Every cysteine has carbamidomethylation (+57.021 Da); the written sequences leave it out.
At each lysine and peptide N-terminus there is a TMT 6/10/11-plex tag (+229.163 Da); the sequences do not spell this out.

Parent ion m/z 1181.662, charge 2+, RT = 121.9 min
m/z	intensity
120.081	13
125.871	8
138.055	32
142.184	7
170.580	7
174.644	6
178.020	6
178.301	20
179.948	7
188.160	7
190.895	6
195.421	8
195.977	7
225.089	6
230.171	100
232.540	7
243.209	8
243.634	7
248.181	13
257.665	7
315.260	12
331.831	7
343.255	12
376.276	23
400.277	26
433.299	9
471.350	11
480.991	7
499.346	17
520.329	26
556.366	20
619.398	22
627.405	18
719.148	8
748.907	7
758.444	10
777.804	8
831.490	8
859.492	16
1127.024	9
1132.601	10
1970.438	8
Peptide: IGVGAMTWSPLACGIVSGK
Match confidence: 0.99
Modifications: only the fixed ones; Molecular formula: C100[13C]8H178N24[15N]2O28S2; Matched intensity: 58%; Bonds covered: 12 of 18; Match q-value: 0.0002; Source protein: Voltage-gated potassium channel subunit beta-2 (Kcnab2, P62482); Location: 236-254; Measured neutral mass: 2361.309 Da; Residues the ladder does not order: W8-S9, P10-I15
Annotated peaks: y1 at 376.276 | y2 at 433.299 | y3 at 520.329 | y4 at 619.398 | b1 at 343.255 | b2 at 400.277 | b3 at 499.346 | b4 at 556.366 | b5 at 627.405 | b6 at 758.444 | b7 at 859.492 | b9 at 1132.601 | a1 at 315.260 | a3 at 471.350 | whole tag at 230.171

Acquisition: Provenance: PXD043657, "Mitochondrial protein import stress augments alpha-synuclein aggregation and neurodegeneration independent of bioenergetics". The material is from Mus musculus. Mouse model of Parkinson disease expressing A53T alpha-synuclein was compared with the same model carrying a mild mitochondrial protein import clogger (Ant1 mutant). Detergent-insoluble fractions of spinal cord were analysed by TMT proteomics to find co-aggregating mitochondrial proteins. Sample details: material: spinal cord, Triton X-100 insoluble fraction; extract: 0.5% Triton X-100 insoluble fraction. The proteins were cleaved with trypsin. The spectra were recorded on Orbitrap Fusion Lumos.